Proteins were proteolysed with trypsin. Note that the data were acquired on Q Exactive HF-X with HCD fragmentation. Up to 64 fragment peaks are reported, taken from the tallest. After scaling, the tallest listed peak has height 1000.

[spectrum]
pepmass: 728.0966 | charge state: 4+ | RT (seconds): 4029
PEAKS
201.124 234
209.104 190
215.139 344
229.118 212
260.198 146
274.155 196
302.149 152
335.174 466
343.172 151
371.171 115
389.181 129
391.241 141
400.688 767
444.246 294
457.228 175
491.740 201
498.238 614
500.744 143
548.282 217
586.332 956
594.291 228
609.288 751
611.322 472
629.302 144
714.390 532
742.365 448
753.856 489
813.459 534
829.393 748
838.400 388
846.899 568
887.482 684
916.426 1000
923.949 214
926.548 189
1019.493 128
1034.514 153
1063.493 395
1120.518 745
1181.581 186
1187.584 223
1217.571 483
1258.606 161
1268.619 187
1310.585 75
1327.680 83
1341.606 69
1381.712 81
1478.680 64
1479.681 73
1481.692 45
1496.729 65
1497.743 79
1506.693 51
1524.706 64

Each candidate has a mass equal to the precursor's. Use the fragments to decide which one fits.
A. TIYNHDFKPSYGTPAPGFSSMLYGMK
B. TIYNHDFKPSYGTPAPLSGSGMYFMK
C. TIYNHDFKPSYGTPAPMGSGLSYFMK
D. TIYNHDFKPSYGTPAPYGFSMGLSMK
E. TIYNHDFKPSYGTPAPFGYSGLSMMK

Option A, TIYNHDFKPSYGTPAPGFSSMLYGMK.

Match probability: 99%
Interpreted peaks:
| m/z | ion |
|---|---|
| 215.139 | b2 |
| 302.149 | int(PGF) |
| 335.174 | y3 |
| 389.181 | int(PGFS) |
| 498.238 | y4 |
| 594.291 | y5-NH3 |
| 609.288 | y11(2+) |
| 611.322 | y5 |
| 629.302 | b5 |
| 742.365 | y6 |
| 753.856 | b13-H2O(2+) |
| 829.393 | y7 |
| 846.899 | b15(2+) |
| 916.426 | y8 |
| 923.949 | b17(2+) |
| 1019.493 | b8 |
| 1063.493 | y9 |
| 1120.518 | y10 |
| 1217.571 | y11 |
| 1506.693 | b13-H2O |
| 1524.706 | b13 |
Likely interfering peptide: HAEPLHDLSFDNSDLVMLK (3+), giving b2 209.104, y2 260.198, b5 548.282, y9 1034.514, y10 1181.581, y11 1268.619, y13 1496.729